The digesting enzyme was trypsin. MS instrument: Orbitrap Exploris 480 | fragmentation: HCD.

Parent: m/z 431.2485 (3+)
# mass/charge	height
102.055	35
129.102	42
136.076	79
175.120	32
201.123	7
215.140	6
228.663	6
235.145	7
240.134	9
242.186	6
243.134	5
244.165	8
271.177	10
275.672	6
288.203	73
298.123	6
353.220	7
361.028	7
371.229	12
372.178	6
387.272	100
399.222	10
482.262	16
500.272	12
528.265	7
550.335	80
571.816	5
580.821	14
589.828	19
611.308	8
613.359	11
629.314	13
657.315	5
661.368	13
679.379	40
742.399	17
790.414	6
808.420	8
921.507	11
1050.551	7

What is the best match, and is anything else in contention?
IKELEEYVLR
Assignment confidence: near certain

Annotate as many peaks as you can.
387.272 = y3, 550.335 = y4, 136.076 = Imm-Y, 288.203 = y2, 679.379 = y5, 102.055 = Imm-E, 175.120 = y1, 589.828 = y9 2+, 742.399 = b6, 580.821 = y9-H2O 2+, 661.368 = y5-H2O, 371.229 = b3, 500.272 = int KELE, 613.359 = b5, 921.507 = y7, 271.177 = y2-NH3, 808.420 = y6, 1050.551 = y8, 353.220 = b3-H2O, 215.140 = int EL-CO, 242.186 = b2, 790.414 = y6-H2O, 275.672 = y4 2+, 372.178 = int ELE, 243.134 = int EL

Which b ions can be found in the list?
b2, b3, b5 and b6.

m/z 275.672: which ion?
The peak at m/z 275.672 is the ion y4 2+, which here means the last 4 residues (YVLR), charge 2+.

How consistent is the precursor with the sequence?
The m/z calculates to 431.2467, so the error is +4.1 ppm.